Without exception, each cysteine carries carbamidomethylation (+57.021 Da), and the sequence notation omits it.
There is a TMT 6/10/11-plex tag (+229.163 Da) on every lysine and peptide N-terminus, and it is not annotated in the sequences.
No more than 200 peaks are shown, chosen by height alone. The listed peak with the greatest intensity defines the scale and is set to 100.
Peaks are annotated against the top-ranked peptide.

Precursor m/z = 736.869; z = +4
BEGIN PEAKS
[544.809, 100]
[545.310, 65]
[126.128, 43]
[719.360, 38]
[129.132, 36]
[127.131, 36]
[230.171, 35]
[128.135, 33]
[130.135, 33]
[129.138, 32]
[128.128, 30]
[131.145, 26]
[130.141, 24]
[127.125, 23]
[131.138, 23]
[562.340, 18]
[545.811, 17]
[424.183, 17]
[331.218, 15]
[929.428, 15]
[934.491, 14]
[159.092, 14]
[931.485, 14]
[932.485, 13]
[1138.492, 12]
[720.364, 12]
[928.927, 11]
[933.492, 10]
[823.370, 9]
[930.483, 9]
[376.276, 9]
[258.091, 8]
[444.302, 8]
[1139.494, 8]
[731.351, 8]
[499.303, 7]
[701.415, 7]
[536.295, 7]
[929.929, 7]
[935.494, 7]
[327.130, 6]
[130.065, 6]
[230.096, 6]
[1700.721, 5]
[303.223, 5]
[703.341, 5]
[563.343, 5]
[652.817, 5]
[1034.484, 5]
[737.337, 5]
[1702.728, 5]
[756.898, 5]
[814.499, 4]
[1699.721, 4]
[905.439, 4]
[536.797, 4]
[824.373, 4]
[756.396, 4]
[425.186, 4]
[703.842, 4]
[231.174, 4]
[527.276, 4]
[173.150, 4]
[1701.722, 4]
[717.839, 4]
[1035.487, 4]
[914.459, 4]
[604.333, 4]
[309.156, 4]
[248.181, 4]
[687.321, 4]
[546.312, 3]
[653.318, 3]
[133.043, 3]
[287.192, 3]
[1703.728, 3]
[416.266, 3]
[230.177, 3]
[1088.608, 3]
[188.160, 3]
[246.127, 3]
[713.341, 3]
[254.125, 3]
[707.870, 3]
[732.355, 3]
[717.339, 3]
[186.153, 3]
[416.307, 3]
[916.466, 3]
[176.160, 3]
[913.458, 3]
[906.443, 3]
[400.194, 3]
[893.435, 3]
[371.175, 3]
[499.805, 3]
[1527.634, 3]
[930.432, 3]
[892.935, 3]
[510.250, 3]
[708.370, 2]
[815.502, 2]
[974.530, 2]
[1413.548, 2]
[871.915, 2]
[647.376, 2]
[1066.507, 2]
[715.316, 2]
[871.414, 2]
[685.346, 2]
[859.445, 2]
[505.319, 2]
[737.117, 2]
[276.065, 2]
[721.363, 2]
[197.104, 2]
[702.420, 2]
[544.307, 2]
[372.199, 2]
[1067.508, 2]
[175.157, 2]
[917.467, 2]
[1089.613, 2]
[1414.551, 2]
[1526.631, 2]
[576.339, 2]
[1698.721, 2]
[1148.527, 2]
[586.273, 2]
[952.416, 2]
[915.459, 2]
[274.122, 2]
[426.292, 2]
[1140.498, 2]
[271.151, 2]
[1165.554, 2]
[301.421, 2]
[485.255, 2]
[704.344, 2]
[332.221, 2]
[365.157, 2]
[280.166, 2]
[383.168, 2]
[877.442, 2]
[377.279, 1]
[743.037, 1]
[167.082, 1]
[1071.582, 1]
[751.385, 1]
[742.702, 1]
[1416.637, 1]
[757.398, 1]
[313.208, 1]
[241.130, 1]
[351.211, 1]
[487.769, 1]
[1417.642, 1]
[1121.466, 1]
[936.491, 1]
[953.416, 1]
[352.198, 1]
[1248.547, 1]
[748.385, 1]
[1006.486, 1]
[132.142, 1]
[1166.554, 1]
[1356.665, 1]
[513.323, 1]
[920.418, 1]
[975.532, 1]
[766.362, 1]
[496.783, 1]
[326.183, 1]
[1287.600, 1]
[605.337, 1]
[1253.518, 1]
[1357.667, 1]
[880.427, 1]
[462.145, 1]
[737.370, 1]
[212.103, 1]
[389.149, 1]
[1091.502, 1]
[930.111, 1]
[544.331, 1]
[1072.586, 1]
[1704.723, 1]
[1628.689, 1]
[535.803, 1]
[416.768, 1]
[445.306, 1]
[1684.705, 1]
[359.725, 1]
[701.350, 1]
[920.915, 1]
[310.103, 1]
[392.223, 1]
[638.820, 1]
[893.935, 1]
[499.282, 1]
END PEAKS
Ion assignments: reporter = 126.128, reporter = 127.125, reporter = 127.131, reporter = 128.128, reporter = 128.135, reporter = 129.132, reporter = 129.138, reporter = 130.135, reporter = 130.141, reporter = 131.138, reporter = 131.145, reporter M+1 = 132.142, imm C(cam) = 133.043, imm W = 159.092, internal PN = 212.103, internal PC-CO = 230.096, tag ion = 230.171, tag ion M+1 = 231.174, internal IC-CO = 246.127, internal PC = 258.091, internal GGR = 271.151, internal IC = 274.122, internal CD = 276.065, a1 = 303.223, internal PPN = 309.156, internal PND = 327.130, b1 = 331.218, b1 M+1 = 332.221, y4-NH3++ = 351.211, y4++ = 359.725, internal PCL = 371.175, y1 = 376.276, y1 M+1 = 377.279, internal ICD = 389.149, internal EGGR = 400.194, y5++ = 416.266, a2 = 416.307, y5++ M+1 = 416.768, internal PPND = 424.183, internal PPND M+1 = 425.186, b2-H2O = 426.292, b2 = 444.302, b2 M+1 = 445.306, internal CDW = 462.145, y6-NH3++ = 487.769, y2 = 505.319, internal PCLR = 527.276, y7-H2O++ = 535.803, y7-NH3++ = 536.295, y7-NH3++ M+1 = 536.797, y3-H2O = 544.331, y7++ = 544.809, y7++ M+1 = 545.310, y7++ M+2 = 545.811, y7++ M+3 = 546.312, y3 = 562.340, y3 M+1 = 563.343, a3 = 576.339, b3 = 604.333, b3 M+1 = 605.337, b9++ = 652.817, b9++ M+1 = 653.318, b4-H2O = 701.350, y4-NH3 = 701.415, y4-NH3 M+1 = 702.420, y10++ = 707.870, y10++ M+1 = 708.370, internal PCLRGE = 713.341, b10++ = 717.339, b10++ M+1 = 717.839, b4 = 719.360, b4 M+1 = 720.364, b4 M+2 = 721.363, y17+++ = 742.702, y17+++ M+1 = 743.037, y11++ = 756.396, y11++ M+1 = 756.898, y11++ M+2 = 757.398, y5-NH3 = 814.499, y5-NH3 M+1 = 815.502, b13++ = 871.414, b13++ M+1 = 871.915, a5 = 877.442, b5 = 905.439, b5 M+1 = 906.443, b14-NH3++ = 920.418, b14-NH3++ M+1 = 920.915, b14++ = 928.927, b14++ M+1 = 929.428, b14++ M+2 = 929.929, b14++ M+3 = 930.432, y6-NH3 = 974.530, y6-NH3 M+1 = 975.532, a6 = 1006.486, b6 = 1034.484, b6 M+1 = 1035.487, y7-NH3 = 1071.582, y7-NH3 M+1 = 1072.586, y7 = 1088.608, y7 M+1 = 1089.613, b7 = 1091.502, b8 = 1148.527, b9-NH3 = 1287.600, b10-NH3 = 1416.637, b10-NH3 M+1 = 1417.642
Candidate peptides:
1. TICDWEGGREPPNDPCLRGEK, probability 0.99
Mods: only the fixed ones | Calculated mass: 2943.4373 Da | Matched intensity: 76% | Bond coverage: 18 of 20 | Protein: Cytoplasmic FMR1-interacting protein 2 (Cyfip2, Q5SQX6) | Taxon: Mus musculus | Observed mass: 2943.447 Da | Order taken from the database: P12-N13, P15-C16

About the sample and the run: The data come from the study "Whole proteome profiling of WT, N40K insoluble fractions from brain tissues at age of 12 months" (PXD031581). The sample originates from Mus musculus. Sample details: run type: fraction series; material: hippocampus; time: 12 months of age; extract: RIPA-insoluble fraction (8 M urea, 2% SDS); tmt mix: wild type and N40K transgenic; fraction: 36. The digesting enzyme was trypsin. Recorded with HCD fragmentation (instrument: Q Exactive HF).